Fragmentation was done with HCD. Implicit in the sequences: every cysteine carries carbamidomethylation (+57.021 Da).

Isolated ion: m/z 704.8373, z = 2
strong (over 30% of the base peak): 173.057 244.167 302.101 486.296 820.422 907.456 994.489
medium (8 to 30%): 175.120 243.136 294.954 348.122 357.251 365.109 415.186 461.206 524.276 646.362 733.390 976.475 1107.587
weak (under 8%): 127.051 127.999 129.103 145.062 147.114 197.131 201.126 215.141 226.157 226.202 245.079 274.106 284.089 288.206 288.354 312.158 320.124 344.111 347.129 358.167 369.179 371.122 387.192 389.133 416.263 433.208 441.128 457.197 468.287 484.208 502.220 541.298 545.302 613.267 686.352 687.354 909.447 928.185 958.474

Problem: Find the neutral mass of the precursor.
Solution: The expression (m/z − 1.00728) × 2 evaluates to 1407.660 Da.

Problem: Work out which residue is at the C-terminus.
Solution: R (arginine).

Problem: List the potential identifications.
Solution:
1) GDELSSSSTEQIR 99%

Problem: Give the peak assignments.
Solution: 175.120 y1 +R | 288.206 y2 +I | 416.263 y3 +Q | 646.362 y5 +TE | 733.390 y6 +S | 820.422 y7 +S | 907.456 y8 +S | 994.489 y9 +S | 173.057 b2 +GD | 302.101 b3 +E | 415.186 b4 +L | 502.220 b5 +S | 976.475 y9-H2O | 284.089 b3-H2O | 484.208 b5-H2O | 145.062 a2 | 274.106 a3 | 387.192 a4 | 201.126 int LS | 215.141 int EL-CO | 243.136 int EL | 245.079 int DE

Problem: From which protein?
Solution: Rho GTPase-activating protein 12 (ARHGAP12, Q8IWW6), residues 216 to 228.

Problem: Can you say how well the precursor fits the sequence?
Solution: By calculation the m/z is 704.8312, which means an error of +8.7 ppm.

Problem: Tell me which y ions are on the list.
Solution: y1, y2, y3, y5, y6, y7, y8 and y9.